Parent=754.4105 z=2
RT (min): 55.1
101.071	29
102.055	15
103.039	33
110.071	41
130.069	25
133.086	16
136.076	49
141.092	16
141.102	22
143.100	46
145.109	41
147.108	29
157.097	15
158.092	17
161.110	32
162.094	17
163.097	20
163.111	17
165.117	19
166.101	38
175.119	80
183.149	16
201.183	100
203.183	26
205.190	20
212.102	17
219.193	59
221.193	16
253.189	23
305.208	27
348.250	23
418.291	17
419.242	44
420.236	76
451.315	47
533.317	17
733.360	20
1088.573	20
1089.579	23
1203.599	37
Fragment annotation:
101.071,Q immonium
102.055,E immonium
158.092,y1-NH3
175.119,y1
419.242,y3
420.236,b1
533.317,b2
733.360,y6
1088.573,y9
1089.579,b7
1203.599,b8-NH3
What it could be:
- [iTRAQ8plex]-DLLEAQDMIR: firm
Elemental formula: C57[13C]7H110N17[15N]O21S; Calculated monoisotopic mass: 1506.8019 Da; Bond coverage: 5 of 9; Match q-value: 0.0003; Observed mass: 1506.806 Da; Residues the ladder does not order: L3-E4, A5-D7, M8-I9

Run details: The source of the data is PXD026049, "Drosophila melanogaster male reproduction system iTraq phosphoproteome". The biological source of the sample is Drosophila melanogaster. Male reproductive systems (testis, accessory gland, ejaculatory duct and bulb) dissected; proteins extracted, digested, iTRAQ-labelled, phosphopeptides enriched with TiO2; LC-MS/MS on Q Exactive HF. Conditions of this sample: material: male reproductive system (testis, accessory gland, ejaculatory duct, ejaculatory bulb); extract: TiO2 phosphopeptide enrichment; mixed conditions: Wolbachia wMel-infected and uninfected males, 3 replicates each. The digesting enzyme was trypsin. Setup: Q Exactive HF, HCD.